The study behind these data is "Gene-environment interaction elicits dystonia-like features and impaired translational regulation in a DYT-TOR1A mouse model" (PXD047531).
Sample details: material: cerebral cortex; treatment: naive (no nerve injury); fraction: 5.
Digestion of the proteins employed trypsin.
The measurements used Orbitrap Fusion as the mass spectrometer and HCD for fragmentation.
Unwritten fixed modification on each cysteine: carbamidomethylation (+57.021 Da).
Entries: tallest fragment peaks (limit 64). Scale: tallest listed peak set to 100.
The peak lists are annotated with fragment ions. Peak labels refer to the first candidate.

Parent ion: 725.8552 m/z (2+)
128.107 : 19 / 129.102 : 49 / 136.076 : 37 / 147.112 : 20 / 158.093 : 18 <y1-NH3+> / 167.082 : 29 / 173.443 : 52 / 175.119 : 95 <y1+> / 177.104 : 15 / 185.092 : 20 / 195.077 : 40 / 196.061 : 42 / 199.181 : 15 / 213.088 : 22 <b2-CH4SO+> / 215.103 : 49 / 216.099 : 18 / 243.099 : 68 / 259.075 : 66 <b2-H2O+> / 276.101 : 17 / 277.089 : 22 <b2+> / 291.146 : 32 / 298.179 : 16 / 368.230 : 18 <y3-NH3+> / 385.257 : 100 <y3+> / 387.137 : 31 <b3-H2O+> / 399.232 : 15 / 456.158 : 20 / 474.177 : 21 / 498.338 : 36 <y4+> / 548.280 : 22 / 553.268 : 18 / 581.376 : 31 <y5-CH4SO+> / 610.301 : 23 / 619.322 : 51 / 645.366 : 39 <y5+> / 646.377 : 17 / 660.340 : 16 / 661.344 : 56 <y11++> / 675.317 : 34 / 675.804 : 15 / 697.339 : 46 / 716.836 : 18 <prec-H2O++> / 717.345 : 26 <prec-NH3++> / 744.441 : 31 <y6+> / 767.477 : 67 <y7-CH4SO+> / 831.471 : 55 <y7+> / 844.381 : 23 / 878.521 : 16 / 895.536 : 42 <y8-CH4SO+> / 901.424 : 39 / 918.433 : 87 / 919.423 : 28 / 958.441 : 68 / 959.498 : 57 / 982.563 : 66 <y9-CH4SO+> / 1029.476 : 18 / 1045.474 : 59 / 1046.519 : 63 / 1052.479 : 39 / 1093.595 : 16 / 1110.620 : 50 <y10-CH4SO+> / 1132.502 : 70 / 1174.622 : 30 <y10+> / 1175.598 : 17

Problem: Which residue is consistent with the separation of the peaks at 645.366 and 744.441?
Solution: Here the gap is 99.075, a match for valine (V) with its residue mass of 99.068.

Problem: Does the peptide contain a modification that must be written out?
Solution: Yes, it has oxidation on M2 and oxidation on M8.

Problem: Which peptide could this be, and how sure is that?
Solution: EM(ox)QSQSVM(ox)LPLR (0.99)

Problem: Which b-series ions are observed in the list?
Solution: b2.

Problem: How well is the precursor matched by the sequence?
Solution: m/z (calc) = 725.8551; error = +0.2 ppm.